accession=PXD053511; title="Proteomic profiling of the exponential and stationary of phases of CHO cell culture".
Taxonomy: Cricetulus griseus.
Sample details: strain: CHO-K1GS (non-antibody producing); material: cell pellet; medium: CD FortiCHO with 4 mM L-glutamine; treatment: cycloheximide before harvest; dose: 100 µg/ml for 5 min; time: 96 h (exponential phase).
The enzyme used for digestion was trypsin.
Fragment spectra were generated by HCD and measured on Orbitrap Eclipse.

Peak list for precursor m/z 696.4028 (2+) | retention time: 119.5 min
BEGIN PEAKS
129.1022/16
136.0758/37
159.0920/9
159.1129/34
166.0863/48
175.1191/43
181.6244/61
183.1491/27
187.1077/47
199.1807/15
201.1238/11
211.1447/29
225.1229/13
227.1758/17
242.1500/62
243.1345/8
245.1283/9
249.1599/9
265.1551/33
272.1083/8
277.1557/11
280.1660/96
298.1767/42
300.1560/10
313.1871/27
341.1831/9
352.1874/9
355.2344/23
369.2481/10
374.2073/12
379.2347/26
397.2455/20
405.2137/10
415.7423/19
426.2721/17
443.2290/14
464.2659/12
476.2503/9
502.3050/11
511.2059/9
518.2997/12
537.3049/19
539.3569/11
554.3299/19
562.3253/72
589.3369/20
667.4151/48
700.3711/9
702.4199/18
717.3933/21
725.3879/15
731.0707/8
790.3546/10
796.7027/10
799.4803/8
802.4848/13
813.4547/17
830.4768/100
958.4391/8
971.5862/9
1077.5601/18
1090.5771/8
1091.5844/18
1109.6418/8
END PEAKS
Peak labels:
y1	166.0863
y2	265.1551
y3	352.1874
y5	562.3253
y6	725.3879
b2	242.1500
b3	355.2344
b4	426.2721
b5	554.3299
b6	667.4151
b7	830.4768
b2-NH3	225.1229
b5-NH3	537.3049
b7-NH3	813.4547
b10-H2O	1109.6418
a7	802.4848
internal-PIS-H2O	280.1660
internal-PIS	298.1767
internal-QIA	313.1871
internal-LYP	374.2073
internal-PISV	397.2455
internal-QLY	405.2137
internal-AQLY	476.2503
immonium Y	136.0758
Rank 1: LQIAQLYPISVF 99%
PTMs: none
Formula: C68H106N14O17
Monoisotopic mass: 1390.7860 Da
Error: +3.6 ppm
Termini: one end was not made by the enzyme